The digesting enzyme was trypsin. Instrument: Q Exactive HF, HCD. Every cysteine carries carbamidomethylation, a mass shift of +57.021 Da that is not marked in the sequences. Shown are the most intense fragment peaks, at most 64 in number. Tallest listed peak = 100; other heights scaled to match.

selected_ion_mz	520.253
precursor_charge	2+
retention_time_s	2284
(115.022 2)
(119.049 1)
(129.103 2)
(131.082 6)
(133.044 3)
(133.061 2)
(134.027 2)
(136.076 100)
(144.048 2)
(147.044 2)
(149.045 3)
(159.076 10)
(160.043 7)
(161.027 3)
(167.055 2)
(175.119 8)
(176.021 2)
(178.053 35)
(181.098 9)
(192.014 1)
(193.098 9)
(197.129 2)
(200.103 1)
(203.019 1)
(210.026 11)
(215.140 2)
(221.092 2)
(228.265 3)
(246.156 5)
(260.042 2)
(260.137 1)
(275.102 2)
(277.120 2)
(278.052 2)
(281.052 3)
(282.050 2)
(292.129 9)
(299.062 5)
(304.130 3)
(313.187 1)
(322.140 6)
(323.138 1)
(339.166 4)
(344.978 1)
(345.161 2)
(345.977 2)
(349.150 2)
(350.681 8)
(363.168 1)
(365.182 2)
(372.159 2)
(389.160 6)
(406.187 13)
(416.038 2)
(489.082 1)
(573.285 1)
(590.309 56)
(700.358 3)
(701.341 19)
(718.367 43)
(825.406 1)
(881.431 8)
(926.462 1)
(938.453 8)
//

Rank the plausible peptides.
1. TGYQALCAR [0.99]

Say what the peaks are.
[(131.082, "a2"), (133.044, "immonium C(cam)"), (136.076, "immonium Y"), (159.076, "b2"), (175.119, "y1"), (193.098, "int. GY-CO"), (200.103, "int. QA"), (221.092, "int. GY"), (246.156, "y2"), (260.137, "y4^2+"), (292.129, "int. YQ"), (304.130, "b3-H2O"), (313.187, "int. QAL"), (322.140, "b3"), (345.161, "int. ALC"), (349.150, "int. GYQ"), (363.168, "int. YQA"), (389.160, "y3-NH3"), (406.187, "y3"), (573.285, "y5-NH3"), (590.309, "y5"), (701.341, "y6-NH3"), (718.367, "y6"), (881.431, "y7"), (938.453, "y8")]

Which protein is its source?
Fatty acid synthase (LOC112456262, A0A6J1PYK4, Temnothorax curvispinosus), residues 1840 to 1848; it is shared, with other genes numbering 1.

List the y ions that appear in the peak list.
y1, y2, y3, y4, y5, y6, y7 and y8.

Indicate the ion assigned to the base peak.
The annotation at m/z 136.076 is immonium Y, which stands for the immonium ion of tyrosine.

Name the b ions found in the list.
b2 and b3.